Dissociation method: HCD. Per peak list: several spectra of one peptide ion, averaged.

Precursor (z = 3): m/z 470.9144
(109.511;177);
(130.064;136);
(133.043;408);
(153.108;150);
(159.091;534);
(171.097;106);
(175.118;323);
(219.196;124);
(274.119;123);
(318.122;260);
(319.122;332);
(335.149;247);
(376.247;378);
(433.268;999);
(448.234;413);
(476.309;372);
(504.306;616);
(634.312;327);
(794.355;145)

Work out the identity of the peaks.
133.04  immonium C(cam)
159.09  immonium W
175.12  y1
274.12  internal-LC[+57.0215]
318.12  y2-NH3
335.15  y2
376.25  b1
433.27  b2
448.23  y3
476.31  a3
504.31  b3
634.31  y4
794.36  y5

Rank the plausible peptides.
[+304.2054]-AGALC[+57.0215]WLC[+57.0215]R (prob. 99%)

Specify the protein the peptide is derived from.
Protein BUNDLE SHEATH DEFECTIVE 2, chloroplastic (BSD2, Q9SN73), residues 103 to 111.